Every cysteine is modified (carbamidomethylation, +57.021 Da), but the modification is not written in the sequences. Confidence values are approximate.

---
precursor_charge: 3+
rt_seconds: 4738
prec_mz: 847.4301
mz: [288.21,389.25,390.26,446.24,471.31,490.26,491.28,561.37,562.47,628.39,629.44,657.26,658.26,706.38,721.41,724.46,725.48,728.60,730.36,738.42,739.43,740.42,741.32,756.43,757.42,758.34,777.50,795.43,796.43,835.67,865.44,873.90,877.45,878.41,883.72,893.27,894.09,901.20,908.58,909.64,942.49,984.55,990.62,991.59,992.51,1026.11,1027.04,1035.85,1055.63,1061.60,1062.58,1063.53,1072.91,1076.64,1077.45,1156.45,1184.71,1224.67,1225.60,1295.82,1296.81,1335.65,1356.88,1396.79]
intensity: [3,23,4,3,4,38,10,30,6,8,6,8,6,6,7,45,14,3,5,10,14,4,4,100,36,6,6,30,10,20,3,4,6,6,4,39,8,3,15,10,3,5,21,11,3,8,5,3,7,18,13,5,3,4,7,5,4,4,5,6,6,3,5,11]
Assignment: TQLQDAVPMSLGDEFIAYATTLR
Estimated confidence: 99%
PTMs: none
Molecular formula: C112H178N28O37S
Calculated monoisotopic mass: 2539.2628 Da
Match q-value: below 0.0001
Protein's organism: Cutibacterium granulosum
Measured neutral mass: 2539.268 Da
Order taken from the database: T1-Q4, D5-A6, P8-M9, S10-E14, L22-R23
Assigned peaks: 756.43 [b(7)], 724.46 [y(6)], 893.27 [y(16)^2], 490.26 [y(4)], 757.42 [b(7) iso1], 795.43 [y(7)], 561.37 [y(5)], 389.25 [y(3)], 990.62 [b(18)^2], 835.67 [y(15)-H2O^2], 908.58 [y(8)], 725.48 [y(6) iso1], 739.43 [b(7)-NH3], 796.43 [y(7) iso1], 738.42 [b(7)-H2O], 491.28 [y(4) iso1], 909.64 [y(8) iso1], 657.26 [b(6)], 1026.11 [b(19)^2], 1055.63 [y(9)], 562.47 [y(5) iso1], 706.38 [y(6)-H2O], 777.50 [y(7)-H2O], 984.55 [b(9)], 471.31 [b(4)], 740.42 [b(7)-NH3 iso1], 1076.64 [b(20)^2], 390.26 [y(3) iso1], 942.49 [y(17)^2], 288.21 [y(2)]

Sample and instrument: Sampled organism(s): Cutibacterium granulosum DSM 20700. The digesting enzyme was trypsin. The measurements used Orbitrap Fusion Lumos as the mass spectrometer and CID for fragmentation. The fragment scans are low resolution (about ±0.5 m/z).